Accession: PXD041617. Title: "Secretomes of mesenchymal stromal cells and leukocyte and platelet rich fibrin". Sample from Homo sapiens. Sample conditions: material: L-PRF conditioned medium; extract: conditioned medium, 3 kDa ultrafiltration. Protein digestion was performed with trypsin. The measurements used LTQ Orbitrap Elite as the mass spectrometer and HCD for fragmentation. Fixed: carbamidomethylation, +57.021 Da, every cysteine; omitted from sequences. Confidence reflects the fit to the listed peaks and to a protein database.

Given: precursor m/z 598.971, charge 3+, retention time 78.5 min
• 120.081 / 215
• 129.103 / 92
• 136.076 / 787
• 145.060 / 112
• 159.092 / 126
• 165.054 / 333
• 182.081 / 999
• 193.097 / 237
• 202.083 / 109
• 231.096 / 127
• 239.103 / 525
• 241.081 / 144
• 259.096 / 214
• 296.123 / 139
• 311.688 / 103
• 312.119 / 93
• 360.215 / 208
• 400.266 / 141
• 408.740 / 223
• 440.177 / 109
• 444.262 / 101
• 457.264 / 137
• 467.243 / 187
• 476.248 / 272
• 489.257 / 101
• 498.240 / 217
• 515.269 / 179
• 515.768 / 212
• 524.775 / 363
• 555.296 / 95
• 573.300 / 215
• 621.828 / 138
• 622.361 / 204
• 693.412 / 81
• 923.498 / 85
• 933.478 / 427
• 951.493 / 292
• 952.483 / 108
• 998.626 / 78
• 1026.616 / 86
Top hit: EEAPSLRPAPPPISGGGY
Confidence: almost certain, 99%
PTMs: none | Theoretical neutral mass: 1793.8948 Da | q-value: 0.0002 | Peptide ends: one end was not made by the enzyme | Residues whose order the peaks leave open: A3-A9, S14-G15
Ions assigned:
• 120.081 / 215 <n/a>
• 129.103 / 92 <n/a>
• 136.076 / 787 <imm(Y)>
• 145.060 / 112 <int(SG)>
• 159.092 / 126 <n/a>
• 165.054 / 333 <n/a>
• 182.081 / 999 <y1>
• 193.097 / 237 <n/a>
• 202.083 / 109 <int(SGG)>
• 231.096 / 127 <a2>
• 239.103 / 525 <y2>
• 241.081 / 144 <b2-H2O>
• 259.096 / 214 <b2>
• 296.123 / 139 <y3>
• 311.688 / 103 <n/a>
• 312.119 / 93 <b3-H2O>
• 360.215 / 208 <n/a>
• 400.266 / 141 <n/a>
• 408.740 / 223 <n/a>
• 440.177 / 109 <y5>
• 444.262 / 101 <n/a>
• 457.264 / 137 <n/a>
• 467.243 / 187 <b9-H2O²⁺>
• 476.248 / 272 <b9²⁺>
• 489.257 / 101 <n/a>
• 498.240 / 217 <n/a>
• 515.269 / 179 <n/a>
• 515.768 / 212 <b10-H2O²⁺>
• 524.775 / 363 <b10²⁺>
• 555.296 / 95 <n/a>
• 573.300 / 215 <b11²⁺>
• 621.828 / 138 <b12²⁺>
• 622.361 / 204 <n/a>
• 693.412 / 81 <n/a>
• 923.498 / 85 <a9>
• 933.478 / 427 <b9-H2O>
• 951.493 / 292 <b9>
• 952.483 / 108 <n/a>
• 998.626 / 78 <n/a>
• 1026.616 / 86 <n/a>